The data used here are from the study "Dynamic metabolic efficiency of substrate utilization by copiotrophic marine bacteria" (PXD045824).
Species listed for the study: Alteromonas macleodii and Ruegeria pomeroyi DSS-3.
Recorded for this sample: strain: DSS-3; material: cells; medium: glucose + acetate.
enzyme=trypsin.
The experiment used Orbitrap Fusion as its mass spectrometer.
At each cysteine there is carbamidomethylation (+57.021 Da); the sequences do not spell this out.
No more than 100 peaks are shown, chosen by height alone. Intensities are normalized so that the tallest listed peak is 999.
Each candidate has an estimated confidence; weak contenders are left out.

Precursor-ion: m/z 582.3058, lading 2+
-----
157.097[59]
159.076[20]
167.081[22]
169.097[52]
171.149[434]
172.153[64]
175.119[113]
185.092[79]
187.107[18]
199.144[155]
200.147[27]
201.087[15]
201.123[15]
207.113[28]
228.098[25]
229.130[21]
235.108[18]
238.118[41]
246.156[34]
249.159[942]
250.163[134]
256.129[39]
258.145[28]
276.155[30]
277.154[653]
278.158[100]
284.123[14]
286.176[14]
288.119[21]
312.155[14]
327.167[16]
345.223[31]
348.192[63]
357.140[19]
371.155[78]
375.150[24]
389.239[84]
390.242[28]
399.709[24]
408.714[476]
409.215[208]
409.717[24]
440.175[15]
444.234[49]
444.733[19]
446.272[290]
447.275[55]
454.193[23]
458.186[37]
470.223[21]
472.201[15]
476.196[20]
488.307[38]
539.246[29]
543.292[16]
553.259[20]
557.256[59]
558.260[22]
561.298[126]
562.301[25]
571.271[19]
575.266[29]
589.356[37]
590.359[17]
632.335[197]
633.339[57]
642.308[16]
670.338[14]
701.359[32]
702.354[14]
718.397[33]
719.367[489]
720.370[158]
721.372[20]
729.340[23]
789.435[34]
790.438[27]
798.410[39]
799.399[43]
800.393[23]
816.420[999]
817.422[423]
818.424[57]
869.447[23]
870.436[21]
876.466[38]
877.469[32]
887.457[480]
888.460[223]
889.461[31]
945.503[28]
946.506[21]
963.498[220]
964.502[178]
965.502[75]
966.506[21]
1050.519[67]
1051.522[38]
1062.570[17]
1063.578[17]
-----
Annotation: 175.12 = y1, 246.16 = y2, 345.22 = y3, 446.27 = y4, 561.30 = y5, 632.34 = y6, 719.37 = y7, 816.42 = y8, 408.71 = y8++, 887.46 = y9, 444.23 = y9++, 1050.52 = y10, 277.15 = b2, 348.19 = b3, 229.13 = y2-NH3, 543.29 = y5-H2O, 701.36 = y7-H2O, 798.41 = y8-H2O, 799.40 = y8-NH3, 399.71 = y8-H2O++, 869.45 = y9-H2O, 870.44 = y9-NH3, 249.16 = a2, 157.10 = int. PS-CO, 159.08 = int. SA, 167.08 = int. PS-H2O, 169.10 = int. AP, 185.09 = int. PS, 201.12 = int. TV, 207.11 = int. YA-CO, 235.11 = int. YA, 238.12 = int. APS-H2O, 256.13 = int. APS, 288.12 = int. ADT, 327.17 = int. APSA, 371.16 = int. PSAD, 375.15 = int. SADT, 472.20 = int. PSADT, 571.27 = int. PSADTV, 250.16 = a2 iso1, 278.16 = b2 iso1, 409.22 = y8++ iso1, 409.72 = y8++ iso2, 444.73 = y9++ iso1, 447.28 = y4 iso1, 562.30 = y5 iso1, 633.34 = y6 iso1, 720.37 = y7 iso1, 721.37 = y7 iso2, 817.42 = y8 iso1, 818.42 = y8 iso2, 888.46 = y9 iso1, 889.46 = y9 iso2, 1051.52 = y10 iso1
Best match: LYAPSADTVAR (firm)
Molecular formula: C51H82N14O17 | Monoisotopic mass: 1162.5982 Da | Precursor mass error: -1.0 ppm | Intensity explained: 77% | Backbone bonds with an ion: 10 of 10 | Species: Ruegeria pomeroyi | Observed mass: 1162.597 Da | Residues whose order the peaks leave open: none
Further peaks fit a co-eluting peptide: VVSSAETVLEK/2 at m/z 581.32, with 199.14 = b2, 276.16 = y2, 286.18 = b3, 389.24 = y3, 488.31 = y4, 589.36 = y5, 718.40 = y6, 789.44 = y7, 876.47 = y8, 963.50 = y9, 1062.57 = y10